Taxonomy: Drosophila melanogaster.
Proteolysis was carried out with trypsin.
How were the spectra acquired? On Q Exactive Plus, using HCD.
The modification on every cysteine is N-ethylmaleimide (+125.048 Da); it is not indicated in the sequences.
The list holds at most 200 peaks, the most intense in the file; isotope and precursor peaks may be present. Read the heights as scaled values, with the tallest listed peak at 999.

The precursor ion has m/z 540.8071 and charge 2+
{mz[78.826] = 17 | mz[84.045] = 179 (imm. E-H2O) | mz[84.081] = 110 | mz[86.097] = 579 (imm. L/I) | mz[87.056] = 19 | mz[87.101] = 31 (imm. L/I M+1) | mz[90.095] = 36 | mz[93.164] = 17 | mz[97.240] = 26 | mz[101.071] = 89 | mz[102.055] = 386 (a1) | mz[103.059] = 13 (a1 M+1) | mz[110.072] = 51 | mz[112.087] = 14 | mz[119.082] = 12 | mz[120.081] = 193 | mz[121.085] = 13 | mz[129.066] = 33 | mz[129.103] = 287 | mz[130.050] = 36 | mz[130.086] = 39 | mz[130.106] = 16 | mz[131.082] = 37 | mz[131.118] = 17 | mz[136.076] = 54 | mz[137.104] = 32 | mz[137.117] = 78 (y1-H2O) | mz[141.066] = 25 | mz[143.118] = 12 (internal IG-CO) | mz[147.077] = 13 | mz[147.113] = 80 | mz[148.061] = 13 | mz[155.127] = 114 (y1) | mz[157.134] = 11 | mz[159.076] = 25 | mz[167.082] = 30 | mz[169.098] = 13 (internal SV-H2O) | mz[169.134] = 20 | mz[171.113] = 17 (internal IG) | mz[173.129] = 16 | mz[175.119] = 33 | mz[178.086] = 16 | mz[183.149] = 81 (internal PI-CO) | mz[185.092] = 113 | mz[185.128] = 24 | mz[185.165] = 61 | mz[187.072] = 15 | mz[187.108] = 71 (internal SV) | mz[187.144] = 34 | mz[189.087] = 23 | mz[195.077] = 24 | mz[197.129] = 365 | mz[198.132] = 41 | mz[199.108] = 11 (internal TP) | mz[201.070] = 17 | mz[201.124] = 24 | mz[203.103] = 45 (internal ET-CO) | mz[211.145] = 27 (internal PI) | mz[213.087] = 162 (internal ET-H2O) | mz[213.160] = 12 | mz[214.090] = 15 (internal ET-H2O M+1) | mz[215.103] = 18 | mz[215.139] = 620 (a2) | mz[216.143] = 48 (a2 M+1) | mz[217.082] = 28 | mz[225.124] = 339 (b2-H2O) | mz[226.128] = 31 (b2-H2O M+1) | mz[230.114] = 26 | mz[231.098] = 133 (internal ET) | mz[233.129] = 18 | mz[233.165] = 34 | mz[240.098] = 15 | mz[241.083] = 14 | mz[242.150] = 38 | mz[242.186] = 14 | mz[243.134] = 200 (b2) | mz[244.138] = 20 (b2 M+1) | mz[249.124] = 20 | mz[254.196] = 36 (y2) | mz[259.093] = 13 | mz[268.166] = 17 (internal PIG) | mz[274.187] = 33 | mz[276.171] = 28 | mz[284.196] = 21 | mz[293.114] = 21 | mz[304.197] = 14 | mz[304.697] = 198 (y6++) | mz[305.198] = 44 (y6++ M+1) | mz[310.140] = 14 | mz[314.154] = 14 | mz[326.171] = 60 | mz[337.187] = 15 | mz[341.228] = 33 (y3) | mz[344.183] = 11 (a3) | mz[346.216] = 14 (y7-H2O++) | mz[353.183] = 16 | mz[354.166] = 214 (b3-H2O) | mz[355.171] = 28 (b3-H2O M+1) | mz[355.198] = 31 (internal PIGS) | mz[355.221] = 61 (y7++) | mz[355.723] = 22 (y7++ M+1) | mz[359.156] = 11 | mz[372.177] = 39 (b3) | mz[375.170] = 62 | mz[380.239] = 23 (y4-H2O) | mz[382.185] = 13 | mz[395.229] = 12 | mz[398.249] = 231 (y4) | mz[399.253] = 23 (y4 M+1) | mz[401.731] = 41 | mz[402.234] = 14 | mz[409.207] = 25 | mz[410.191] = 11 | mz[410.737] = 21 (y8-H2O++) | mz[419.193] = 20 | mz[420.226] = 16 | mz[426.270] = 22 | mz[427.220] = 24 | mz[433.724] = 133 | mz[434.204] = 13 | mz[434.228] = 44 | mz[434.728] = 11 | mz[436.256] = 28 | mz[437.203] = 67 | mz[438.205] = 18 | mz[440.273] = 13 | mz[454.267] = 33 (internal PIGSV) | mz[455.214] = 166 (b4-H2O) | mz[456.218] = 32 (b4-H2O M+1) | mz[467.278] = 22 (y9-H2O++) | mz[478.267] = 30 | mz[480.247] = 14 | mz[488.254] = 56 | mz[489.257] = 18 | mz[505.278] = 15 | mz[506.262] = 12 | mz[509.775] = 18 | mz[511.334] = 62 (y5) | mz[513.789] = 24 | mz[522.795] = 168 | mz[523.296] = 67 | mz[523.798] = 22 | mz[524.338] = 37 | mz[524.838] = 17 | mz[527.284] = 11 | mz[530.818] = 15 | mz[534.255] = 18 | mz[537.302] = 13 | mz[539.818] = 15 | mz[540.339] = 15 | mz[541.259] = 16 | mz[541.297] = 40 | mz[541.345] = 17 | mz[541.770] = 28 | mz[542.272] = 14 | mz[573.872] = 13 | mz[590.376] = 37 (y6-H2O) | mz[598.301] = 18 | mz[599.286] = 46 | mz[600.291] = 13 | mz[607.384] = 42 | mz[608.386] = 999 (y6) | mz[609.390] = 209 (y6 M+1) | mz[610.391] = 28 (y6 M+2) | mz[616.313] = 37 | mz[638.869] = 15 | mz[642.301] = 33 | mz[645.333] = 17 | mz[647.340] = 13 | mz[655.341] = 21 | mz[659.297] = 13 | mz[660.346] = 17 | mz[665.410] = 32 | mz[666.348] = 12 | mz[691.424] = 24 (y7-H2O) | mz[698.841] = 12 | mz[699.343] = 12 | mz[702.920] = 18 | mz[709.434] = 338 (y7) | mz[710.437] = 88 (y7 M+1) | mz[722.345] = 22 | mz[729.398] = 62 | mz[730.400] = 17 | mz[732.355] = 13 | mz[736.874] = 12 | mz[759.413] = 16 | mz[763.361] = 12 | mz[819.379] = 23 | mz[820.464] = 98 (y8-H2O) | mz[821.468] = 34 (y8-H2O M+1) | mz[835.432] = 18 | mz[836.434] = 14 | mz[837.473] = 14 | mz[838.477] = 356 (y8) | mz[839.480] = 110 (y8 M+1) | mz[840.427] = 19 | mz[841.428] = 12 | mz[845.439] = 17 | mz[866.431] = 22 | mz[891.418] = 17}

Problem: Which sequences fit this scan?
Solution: ELETPIGSVK[Label:13C(6)15N(2)]
Assignment confidence: 0.99
Next best: none found

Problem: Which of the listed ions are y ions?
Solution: y1, y2, y3, y4, y5, y6, y7 and y8.